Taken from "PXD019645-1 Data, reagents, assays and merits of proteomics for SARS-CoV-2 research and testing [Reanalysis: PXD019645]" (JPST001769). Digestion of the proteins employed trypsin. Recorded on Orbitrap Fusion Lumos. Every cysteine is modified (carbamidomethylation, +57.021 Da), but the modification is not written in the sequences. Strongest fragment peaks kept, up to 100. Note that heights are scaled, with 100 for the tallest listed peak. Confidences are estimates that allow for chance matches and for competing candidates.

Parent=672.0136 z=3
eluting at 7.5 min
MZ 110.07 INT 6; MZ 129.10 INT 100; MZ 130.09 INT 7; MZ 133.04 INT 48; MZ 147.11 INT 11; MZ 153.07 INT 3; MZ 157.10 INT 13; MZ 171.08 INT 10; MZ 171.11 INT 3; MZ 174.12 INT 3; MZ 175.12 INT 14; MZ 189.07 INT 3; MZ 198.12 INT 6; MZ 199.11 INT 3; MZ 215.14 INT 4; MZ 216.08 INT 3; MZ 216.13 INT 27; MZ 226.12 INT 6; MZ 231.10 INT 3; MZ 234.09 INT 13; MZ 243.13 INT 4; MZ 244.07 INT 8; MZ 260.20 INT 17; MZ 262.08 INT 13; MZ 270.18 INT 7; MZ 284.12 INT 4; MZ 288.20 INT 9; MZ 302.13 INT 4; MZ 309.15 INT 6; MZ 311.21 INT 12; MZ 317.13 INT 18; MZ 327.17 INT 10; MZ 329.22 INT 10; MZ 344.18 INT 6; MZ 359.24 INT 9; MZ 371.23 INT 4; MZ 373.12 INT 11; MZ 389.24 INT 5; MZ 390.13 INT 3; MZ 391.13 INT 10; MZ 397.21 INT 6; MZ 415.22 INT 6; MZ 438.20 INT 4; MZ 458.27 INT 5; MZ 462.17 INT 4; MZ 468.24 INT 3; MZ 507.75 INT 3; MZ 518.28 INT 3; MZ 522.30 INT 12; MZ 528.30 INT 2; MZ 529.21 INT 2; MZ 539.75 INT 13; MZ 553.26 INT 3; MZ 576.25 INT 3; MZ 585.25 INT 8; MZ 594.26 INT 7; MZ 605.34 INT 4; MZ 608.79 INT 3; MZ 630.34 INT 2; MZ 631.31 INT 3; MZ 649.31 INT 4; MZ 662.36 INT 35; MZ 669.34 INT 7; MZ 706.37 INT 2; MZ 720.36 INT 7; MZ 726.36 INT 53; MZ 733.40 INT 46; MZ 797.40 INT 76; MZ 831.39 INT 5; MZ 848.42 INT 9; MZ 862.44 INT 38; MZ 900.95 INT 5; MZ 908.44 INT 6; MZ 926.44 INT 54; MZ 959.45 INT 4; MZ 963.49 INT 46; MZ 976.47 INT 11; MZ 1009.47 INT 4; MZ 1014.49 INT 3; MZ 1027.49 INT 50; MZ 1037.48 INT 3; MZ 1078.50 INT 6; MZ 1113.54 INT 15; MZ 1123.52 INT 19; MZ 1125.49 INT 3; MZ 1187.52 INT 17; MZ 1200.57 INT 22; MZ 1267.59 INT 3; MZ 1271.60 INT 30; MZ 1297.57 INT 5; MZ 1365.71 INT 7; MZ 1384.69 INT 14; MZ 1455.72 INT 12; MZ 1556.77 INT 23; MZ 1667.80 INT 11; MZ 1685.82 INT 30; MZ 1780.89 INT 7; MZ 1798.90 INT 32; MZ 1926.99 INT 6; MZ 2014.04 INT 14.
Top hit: SKLETAIASHQQAMEELK
Reliability: very strong, 99%
PTMs: none
Chemical formula: C85H144N24O30S
Precursor error: -0.6 ppm
Matched intensity: 37%
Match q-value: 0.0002
Ions assigned: 129.10: y1-H2O | 1798.90: y16 | 1271.60: y11 | 1685.82: y15 | 216.13: b2 | 1556.77: y14 | 1200.57: y10 | 260.20: y2 | 1113.54: y9 | 1384.69: y12 | 1455.72: y13 | 311.21: b3-H2O | 1667.80: y15-H2O | 147.11: y1 | 976.47: y8 | 329.22: b3 | 848.42: y7 | 720.36: y6 | 1780.89: y16-H2O | 130.09: y1-NH3 | 1365.71: b13 | 1926.99: y17 | 415.22: LETA internal | 198.12: b2-H2O | 110.07: Imm-H | 344.18: LET internal | 831.39: y7-NH3 | 389.24: y3 | 284.12: ETA-H2O internal | 959.45: y8-NH3 | 371.23: y3-H2O | 302.13: ETA internal | 518.28: y4 | 199.11: b2-NH3 | 631.31: y5-H2O | 390.13: MEE internal | 630.34: b6